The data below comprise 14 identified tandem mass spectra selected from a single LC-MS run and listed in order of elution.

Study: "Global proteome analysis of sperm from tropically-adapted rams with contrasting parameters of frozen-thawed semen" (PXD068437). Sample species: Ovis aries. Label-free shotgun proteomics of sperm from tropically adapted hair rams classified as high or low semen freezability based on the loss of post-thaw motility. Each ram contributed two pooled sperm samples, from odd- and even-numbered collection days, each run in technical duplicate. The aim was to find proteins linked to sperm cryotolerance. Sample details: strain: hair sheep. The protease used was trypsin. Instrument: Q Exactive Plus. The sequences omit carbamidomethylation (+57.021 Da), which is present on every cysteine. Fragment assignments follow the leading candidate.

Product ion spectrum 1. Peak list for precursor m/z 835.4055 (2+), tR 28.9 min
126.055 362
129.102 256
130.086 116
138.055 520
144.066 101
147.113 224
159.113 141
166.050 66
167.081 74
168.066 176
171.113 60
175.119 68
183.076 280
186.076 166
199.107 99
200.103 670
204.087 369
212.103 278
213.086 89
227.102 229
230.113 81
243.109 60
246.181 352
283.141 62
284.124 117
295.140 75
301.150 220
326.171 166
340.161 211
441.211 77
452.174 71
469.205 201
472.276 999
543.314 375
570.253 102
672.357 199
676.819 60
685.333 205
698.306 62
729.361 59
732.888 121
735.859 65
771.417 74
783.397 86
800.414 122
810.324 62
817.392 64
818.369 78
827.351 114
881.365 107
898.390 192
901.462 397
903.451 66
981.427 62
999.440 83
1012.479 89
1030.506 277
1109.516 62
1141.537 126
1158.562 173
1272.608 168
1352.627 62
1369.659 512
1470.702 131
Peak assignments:
147.113,y1 +K
246.181,y2 +V
472.276,y4 +PE
543.314,y5 +A
672.357,y6 +E
800.414,y7 +Q
901.462,y8 +T
1030.506,y9 +E
1158.562,y10 +Q
1272.608,y11 +N
1369.659,y12 +P
685.333,y12^2
1470.702,y13 +T
735.859,y13^2
200.103,b2 +AQ
301.150,b3 +T
129.102,y1-18
130.086,y1-17
1141.537,y10-17
1352.627,y12-17
676.819,y12-17^2
183.076,b2-17
283.141,b3-18
284.124,b3-17
981.427,b9-17
171.113,internal TP-28
199.107,internal TP
212.103,internal PN
227.102,internal PE
230.113,internal QT
243.109,internal NQ
326.171,internal PEV
340.161,internal PNQ
441.211,internal QTPN
469.205,internal PNQE
570.253,internal PNQET
698.306,internal PNQETQ
First choice: AQTPNQETQEAPEVK
Reliability: secure, 99%

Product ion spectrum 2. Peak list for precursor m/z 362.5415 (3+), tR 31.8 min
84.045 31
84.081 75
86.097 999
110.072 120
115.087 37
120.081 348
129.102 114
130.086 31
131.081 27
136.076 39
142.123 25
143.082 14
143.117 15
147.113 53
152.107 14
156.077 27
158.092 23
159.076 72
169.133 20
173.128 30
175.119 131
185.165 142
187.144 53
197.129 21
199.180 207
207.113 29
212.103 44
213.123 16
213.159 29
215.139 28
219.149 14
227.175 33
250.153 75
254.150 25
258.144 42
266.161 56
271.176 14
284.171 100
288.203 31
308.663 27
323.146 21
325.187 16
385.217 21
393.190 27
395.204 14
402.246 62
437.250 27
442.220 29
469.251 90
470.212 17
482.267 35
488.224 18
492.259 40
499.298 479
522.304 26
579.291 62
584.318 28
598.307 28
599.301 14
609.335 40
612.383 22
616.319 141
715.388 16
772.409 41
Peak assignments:
147.113,y1 +K
284.171,y2 +H
469.251,y4 +GQ
616.319,y5 +F
308.663,y5^2
715.388,y6 +V
772.409,y7 +G
213.159,b2 +VL
129.102,y1-18
130.086,y1-17
266.161,y2-18
395.204,y3-17
185.165,a2
131.081,internal TG-28
159.076,internal TG
187.144,internal LT-28
197.129,internal LT-18
215.139,internal LT
258.144,internal TGV
323.146,internal GQH
470.212,internal FGQH
84.045,imm(Q-17)
84.081,imm(K-17)
86.097,imm(L/I)
110.072,imm(H)
120.081,imm(F)
First choice: VLTGVFGQHK
Reliability: secure, 99%

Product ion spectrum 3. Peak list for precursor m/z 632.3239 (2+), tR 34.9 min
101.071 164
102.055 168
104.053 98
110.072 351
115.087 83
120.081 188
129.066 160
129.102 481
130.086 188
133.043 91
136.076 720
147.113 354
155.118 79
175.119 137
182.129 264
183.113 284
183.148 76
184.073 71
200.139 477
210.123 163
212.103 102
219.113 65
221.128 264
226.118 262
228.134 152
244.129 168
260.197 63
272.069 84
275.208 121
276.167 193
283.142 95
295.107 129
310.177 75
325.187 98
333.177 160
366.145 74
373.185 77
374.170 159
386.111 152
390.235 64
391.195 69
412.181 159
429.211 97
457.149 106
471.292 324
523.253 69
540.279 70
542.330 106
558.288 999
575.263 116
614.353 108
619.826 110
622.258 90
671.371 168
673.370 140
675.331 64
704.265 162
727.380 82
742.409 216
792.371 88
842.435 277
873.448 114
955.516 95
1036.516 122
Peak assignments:
147.113,y1 +K
333.177,y3 +GE
558.288,y5 +PQ
671.371,y6 +L
742.409,y7 +A
873.448,y8 +M
1036.516,y9 +Y
228.134,b2 +QV
391.195,b3 +Y
129.102,y1-18
130.086,y1-17
540.279,y5-18
210.123,b2-18
373.185,b3-18
374.170,b3-17
575.263,b5-18
101.071,a1
200.139,a2
226.118,internal PQ
283.142,internal PQG
366.145,internal YMA
412.181,internal PQGE
102.055,imm(E)
104.053,imm(M)
136.076,imm(Y)
First choice: QVYMALPQGEK
Reliability: secure, 99%

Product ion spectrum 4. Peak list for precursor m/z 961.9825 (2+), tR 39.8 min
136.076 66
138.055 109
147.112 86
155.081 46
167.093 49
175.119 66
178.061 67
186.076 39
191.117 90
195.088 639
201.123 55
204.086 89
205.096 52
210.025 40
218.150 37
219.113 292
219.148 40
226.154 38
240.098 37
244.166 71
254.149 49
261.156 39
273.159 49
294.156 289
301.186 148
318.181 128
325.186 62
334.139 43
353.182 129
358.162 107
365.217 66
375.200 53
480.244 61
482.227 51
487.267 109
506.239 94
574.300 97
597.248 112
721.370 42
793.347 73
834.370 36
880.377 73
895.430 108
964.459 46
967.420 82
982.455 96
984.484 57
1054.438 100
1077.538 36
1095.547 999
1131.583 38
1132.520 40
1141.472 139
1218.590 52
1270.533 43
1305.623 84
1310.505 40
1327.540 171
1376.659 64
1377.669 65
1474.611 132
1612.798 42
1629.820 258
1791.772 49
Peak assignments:
147.112,y1 +K
984.484,y10
1131.583,y11 +F
1218.590,y12 +S
1305.623,y13 +S
1376.659,y14 +A
1629.820,y17 +PGV
195.088,b2 +GH
294.156,b3 +V
1612.798,y17-17
167.093,a2
254.149,internal VPG
325.186,internal PGVA
136.076,imm(Y)
1377.669,y14 iso1
First choice: GHVPGVASSFGSSYGATTLK
Reliability: probable, 90%

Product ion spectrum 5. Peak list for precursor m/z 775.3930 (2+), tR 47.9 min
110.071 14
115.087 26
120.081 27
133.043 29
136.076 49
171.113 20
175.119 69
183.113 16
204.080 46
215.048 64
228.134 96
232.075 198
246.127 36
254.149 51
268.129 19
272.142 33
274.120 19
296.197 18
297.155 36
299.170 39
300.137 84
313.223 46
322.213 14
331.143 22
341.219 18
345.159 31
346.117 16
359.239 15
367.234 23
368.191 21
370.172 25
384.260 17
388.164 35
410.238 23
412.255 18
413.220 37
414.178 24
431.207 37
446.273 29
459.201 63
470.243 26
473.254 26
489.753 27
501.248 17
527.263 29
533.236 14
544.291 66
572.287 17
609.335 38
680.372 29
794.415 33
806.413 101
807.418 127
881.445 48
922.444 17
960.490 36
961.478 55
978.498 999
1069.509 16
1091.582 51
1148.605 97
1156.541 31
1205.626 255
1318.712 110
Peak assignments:
175.119,y1 +R
359.239,y3 +AI
446.273,y4 +S
609.335,y5 +Y
680.372,y6 +A
794.415,y7 +N
881.445,y8 +S
978.498,y9 +P
489.753,y9^2
1091.582,y10 +L
1148.605,y11 +G
1205.626,y12 +G
1318.712,y13 +L
232.075,b2 +AC
345.159,b3 +L
459.201,b5 +GG
572.287,b6 +L
960.490,y9-18
961.478,y9-17
204.080,a2
431.207,a5
544.291,a6
171.113,internal LG
228.134,internal LGG
246.127,internal CL-28
274.120,internal CL
331.143,internal CLG
341.219,internal LGGL
370.172,internal PSNA
388.164,internal CLGG
533.236,internal PSNAY
133.043,imm(C(cam))
136.076,imm(Y)
First choice: ACLGGLPSNAYSAIR
Reliability: secure, 99%

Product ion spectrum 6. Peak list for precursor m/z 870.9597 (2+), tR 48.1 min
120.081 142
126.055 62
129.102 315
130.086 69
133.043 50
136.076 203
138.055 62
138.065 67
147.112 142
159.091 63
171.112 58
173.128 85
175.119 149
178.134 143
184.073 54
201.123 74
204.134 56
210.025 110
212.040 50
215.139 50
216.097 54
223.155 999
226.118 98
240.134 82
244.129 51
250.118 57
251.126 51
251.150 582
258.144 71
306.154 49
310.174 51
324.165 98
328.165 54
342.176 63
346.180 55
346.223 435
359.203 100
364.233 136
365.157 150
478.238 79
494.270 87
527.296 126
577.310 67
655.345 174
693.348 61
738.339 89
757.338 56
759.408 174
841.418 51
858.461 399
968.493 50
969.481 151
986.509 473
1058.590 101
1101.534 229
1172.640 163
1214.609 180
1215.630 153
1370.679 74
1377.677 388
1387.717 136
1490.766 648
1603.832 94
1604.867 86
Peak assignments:
175.119,y1 +R
359.203,y3 +PS
986.509,y9
1101.534,y10 +D
1214.609,y11 +I
1377.677,y12 +Y
1490.766,y13 +I
251.150,b2 +HI
364.233,b3 +I
527.296,b4 +Y
342.176,y3-17
841.418,y8-17
968.493,y9-18
969.481,y9-17
346.223,b3-18
223.155,a2
171.112,internal LG
215.139,internal TL
226.118,internal QP
136.076,imm(Y)
First choice: HIIYIDQPTLGMPSR
Reliability: secure, 99%

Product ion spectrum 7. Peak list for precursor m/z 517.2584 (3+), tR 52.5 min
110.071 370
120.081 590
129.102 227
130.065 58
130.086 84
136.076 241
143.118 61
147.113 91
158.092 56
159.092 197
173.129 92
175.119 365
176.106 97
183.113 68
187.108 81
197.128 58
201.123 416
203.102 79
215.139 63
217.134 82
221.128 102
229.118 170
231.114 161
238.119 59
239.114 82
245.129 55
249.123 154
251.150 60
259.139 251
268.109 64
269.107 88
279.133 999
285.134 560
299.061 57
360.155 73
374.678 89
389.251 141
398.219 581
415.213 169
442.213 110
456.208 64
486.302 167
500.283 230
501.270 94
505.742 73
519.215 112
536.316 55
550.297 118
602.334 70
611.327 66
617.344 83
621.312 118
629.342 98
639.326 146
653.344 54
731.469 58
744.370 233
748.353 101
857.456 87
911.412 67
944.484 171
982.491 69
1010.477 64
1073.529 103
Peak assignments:
147.113,y1 +K
415.213,y3 +HM
629.342,y5 +IT
744.370,y6 +D
857.456,y7 +L
944.484,y8 +S
1073.529,y9 +E
229.118,b2 +VE
129.102,y1-18
130.086,y1-17
611.327,y5-18
201.123,a2
110.071,imm(H)
120.081,imm(F)
First choice: VEFTESLDITHMK
Reliability: secure, 99%

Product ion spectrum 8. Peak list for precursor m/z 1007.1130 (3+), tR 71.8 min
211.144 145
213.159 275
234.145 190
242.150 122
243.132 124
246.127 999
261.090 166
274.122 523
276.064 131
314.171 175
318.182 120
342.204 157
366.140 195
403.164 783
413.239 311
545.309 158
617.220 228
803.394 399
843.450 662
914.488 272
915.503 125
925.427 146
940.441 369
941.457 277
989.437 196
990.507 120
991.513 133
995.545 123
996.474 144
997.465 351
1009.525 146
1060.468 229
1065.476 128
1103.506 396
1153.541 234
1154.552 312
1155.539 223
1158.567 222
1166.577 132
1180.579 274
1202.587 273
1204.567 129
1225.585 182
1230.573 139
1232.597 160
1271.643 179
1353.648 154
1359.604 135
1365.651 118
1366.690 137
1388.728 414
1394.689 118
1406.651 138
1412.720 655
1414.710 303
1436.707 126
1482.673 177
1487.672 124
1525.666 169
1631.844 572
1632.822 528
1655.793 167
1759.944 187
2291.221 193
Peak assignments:
234.145,y2 +SK
803.394,y7
940.441,y8 +H
1103.506,y9 +Y
1202.587,y10 +V
1412.720,y12 +PI
1655.793,y14 +NE
274.122,b2 +CL
403.164,b3 +E
1394.689,y12-18
246.127,a2
First choice: CLEIDCWDGSQNEPIVYHGYTFTSK
Reliability: probable, 90%

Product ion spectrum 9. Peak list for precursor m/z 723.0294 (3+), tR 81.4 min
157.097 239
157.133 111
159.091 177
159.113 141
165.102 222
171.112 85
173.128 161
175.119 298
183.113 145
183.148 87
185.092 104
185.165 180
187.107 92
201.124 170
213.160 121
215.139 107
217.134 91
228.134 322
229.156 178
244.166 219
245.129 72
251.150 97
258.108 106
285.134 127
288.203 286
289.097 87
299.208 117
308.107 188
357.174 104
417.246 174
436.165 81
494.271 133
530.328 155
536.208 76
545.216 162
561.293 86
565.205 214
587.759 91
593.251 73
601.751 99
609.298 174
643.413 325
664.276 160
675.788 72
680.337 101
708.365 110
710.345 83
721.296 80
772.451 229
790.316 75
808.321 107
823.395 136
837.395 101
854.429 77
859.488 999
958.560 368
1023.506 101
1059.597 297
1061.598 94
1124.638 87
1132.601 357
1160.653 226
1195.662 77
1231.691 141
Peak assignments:
175.119,y1 +R
288.203,y2 +L
417.246,y3 +E
530.328,y4 +L
643.413,y5 +I
772.451,y6 +E
859.488,y7 +S
958.560,y8 +V
1059.597,y9 +T
1160.653,y10 +T
1231.691,y11 +A
308.107,b2 +FC
436.165,b3 +Q
565.205,b4 +E
664.276,b5 +V
721.296,b6 +G
808.321,b7 +S
790.316,b7-18
157.097,internal VG
159.113,internal VS-28
173.128,internal TV-28
183.113,internal TV-18
187.107,internal VS
201.124,internal TV
258.108,internal QE
289.097,internal CQ
357.174,internal QEV
First choice: FCQEVGSQATTVSEILELR
Reliability: secure, 99%

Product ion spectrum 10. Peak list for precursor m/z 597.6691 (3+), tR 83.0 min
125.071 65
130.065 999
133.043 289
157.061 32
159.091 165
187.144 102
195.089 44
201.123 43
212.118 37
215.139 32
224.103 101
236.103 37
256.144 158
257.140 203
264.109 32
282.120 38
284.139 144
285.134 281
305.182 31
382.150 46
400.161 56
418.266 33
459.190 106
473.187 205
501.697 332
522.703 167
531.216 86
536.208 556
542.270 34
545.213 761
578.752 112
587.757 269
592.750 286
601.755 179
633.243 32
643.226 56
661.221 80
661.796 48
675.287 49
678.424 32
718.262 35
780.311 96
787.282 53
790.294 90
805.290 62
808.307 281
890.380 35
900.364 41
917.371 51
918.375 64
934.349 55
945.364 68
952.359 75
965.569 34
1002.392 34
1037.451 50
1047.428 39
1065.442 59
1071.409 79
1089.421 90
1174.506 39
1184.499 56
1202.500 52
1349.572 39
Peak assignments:
305.182,y3 +ASK
418.266,y4 +I
678.424,y6 +FI
965.569,y9 +SSL
215.139,b2 +TL
201.123,y4-17^2
187.144,a2
First choice: TLASLNPESSLFIIASK
Reliability: probable, 90%

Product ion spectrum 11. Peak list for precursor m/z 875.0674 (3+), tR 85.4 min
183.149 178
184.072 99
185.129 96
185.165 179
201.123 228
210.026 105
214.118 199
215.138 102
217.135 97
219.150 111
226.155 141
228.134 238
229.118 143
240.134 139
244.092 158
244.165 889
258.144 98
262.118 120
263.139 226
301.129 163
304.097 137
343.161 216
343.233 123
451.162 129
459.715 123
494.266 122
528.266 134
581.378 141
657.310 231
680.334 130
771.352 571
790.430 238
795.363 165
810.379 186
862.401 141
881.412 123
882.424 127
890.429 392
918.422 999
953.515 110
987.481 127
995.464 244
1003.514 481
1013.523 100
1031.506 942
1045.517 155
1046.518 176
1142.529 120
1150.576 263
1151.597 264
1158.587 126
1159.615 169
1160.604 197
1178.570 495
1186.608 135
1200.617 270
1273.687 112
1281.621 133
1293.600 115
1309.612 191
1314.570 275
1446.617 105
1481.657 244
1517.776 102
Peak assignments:
244.165,y2 +PK
343.233,y3 +V
810.379,y7
881.412,y8 +A
995.464,y9 +N
1142.529,y10 +F
1314.570,y12 +GD
229.118,b3^2 +RWN
528.266,b4 +A
657.310,b5 +E
771.352,b6 +N
918.422,b7 +F
459.715,b7^2
1031.506,b8 +I
1178.570,b9 +F
1309.612,b10 +M
1481.657,b12 +GD
226.155,y2-18
890.429,a7
1003.514,a8
1150.576,a9
1281.621,a10
244.092,internal EN
262.118,internal NF
263.139,internal YV
301.129,internal WN
304.097,internal MGD
451.162,internal FMGD
882.424,y8 iso1
First choice: RWNAENFIFMGDFNAGCSYVPK
Reliability: secure, 99%

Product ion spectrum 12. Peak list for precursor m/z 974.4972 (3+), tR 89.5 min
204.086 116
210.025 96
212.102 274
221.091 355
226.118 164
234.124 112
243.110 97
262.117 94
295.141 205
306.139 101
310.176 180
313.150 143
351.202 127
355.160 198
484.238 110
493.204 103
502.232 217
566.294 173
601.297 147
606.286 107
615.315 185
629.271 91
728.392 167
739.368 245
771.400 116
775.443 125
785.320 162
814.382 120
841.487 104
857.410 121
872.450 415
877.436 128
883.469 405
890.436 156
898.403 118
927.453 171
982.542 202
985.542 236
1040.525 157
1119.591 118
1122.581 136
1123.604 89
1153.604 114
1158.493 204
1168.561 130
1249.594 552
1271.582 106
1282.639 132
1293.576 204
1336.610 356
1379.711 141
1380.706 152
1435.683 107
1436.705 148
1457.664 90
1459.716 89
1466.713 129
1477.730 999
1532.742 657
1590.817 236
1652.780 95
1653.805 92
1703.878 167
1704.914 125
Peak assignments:
310.176,y2 +YK
601.297,y5 +YGA
771.400,y7 +GI
872.450,y8 +T
985.542,y9 +I
1122.581,y10 +H
1477.730,y13 +PEE
739.368,y13^2
1590.817,y14 +L
1703.878,y15 +L
982.542,y17^2 +FI
1379.711,y26^2
221.091,b2 +YG
1459.716,y13-18
1653.805,b16-17
212.102,internal PGG
226.118,internal GAP
313.150,internal PGGT
355.160,internal PQE
493.204,internal PEEH
502.232,internal PQEF
606.286,internal PEEHI
615.315,internal PQEFI
728.392,internal PQEFIL
First choice: YGAPGGTPQEFILLPEEHITGIYGAYK
Reliability: secure, 99%
Probably mixed in: NFEEHQLMEIADSPYHVFAVSQGFK, 3+, precursor 975.13. Ions: b2 262.117, y3 351.202, y5 566.294, b6 785.320, y8 883.469, b7 898.403, y10 1119.591, b9 1158.493

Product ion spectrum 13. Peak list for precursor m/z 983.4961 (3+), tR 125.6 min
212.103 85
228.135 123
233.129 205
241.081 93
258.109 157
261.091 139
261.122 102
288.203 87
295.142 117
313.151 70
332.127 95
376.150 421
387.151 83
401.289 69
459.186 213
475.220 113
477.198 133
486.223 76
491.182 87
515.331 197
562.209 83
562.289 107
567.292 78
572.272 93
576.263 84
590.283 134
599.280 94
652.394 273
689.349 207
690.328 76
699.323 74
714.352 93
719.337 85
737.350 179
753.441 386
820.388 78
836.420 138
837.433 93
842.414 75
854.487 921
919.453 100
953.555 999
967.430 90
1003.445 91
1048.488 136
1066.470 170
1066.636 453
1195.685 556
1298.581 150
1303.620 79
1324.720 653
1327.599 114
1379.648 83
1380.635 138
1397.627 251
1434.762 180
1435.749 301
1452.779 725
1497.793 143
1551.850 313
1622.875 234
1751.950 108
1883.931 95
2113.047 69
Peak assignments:
288.203,y2 +LR
401.289,y3 +I
515.331,y4 +N
652.394,y5 +H
753.441,y6 +T
854.487,y7 +T
953.555,y8 +V
1066.636,y9 +I
1195.685,y10 +E
1324.720,y11 +E
1452.779,y12 +Q
1551.850,y13 +V
1622.875,y14 +A
1751.950,y15 +E
2113.047,y18 +TEM
475.220,b4
576.263,b5 +T
689.349,b6 +L
836.420,b7 +F
1397.627,b12
1434.762,y12-18
1435.749,y12-17
919.453,b8-18
1048.488,b9-18
228.135,internal VQ
233.129,internal PY-28
258.109,internal QE
261.091,internal EM
261.122,internal PY
332.127,internal MEA
376.150,internal PYD
387.151,internal QEE
477.198,internal PYDT
486.223,internal VQEE
491.182,internal TEME
590.283,internal PYDTL
737.350,internal PYDTLF
First choice: VPYDTLFTEMEAVQEEIVTTHNILR
Reliability: secure, 99%

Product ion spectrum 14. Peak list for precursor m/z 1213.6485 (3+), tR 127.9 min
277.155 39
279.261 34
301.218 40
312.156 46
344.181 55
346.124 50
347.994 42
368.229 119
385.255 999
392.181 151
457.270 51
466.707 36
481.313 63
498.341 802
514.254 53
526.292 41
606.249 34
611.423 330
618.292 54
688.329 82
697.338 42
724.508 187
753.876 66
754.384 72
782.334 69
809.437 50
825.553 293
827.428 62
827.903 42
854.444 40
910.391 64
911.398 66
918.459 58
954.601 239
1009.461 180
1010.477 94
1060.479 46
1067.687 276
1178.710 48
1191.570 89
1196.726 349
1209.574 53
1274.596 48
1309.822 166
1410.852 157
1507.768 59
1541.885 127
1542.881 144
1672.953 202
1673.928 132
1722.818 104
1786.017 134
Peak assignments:
385.255,y3 +PIR
498.341,y4 +L
611.423,y5 +I
724.508,y6 +L
825.553,y7 +T
954.601,y8 +E
1067.687,y9 +L
1196.726,y10 +E
1309.822,y11 +L
1410.852,y12 +T
1541.885,y13 +M
1672.953,y14 +M
1786.017,y15 +L
277.155,b2 +YL
392.181,b3 +D
782.334,b7
910.391,b8 +Q
1009.461,b9 +V
1209.574,b11 +SL
368.229,y3-17
481.313,y4-17
1178.710,y10-18
1191.570,b11-18
1722.818,b16-18
344.181,internal TIE
911.398,b8 iso1
1542.881,y13 iso1
First choice: YLDMGTTQVSLTTIESILMMTLELETLILPIR
Reliability: secure, 99%